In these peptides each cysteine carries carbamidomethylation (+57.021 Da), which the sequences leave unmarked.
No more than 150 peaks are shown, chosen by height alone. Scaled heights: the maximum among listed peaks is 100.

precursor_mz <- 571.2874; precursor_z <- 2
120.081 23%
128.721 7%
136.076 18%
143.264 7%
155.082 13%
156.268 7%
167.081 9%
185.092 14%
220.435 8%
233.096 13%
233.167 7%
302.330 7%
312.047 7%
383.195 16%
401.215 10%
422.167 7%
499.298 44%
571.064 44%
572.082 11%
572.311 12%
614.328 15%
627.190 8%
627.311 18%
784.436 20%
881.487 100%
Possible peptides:
#1 EMPGLDPNLR (90%)
Modifications: none | Calculated mass: 1140.5597 Da | Precursor mass error: +0.4 ppm | Matched intensity: 50% | Cleavages seen: 4 of 9 | Protein match: S1 RNA-binding domain-containing protein 1 (SRBD1, Q8N5C6) | Organism: Homo sapiens | Observed mass: 1140.560 Da
Peak annotations:
int. PG	155.08
a2	233.10
int. PGLD	383.20
y4	499.30
y5	614.33
y7	784.44
y8	881.49

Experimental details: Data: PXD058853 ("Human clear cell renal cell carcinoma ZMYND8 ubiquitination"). Material from Homo sapiens was analysed. enzyme=trypsin. Spectra from LTQ Orbitrap Elite. The peak lists were processed by MaxQuant, which moves fragments of known charge to their 1+ m/z.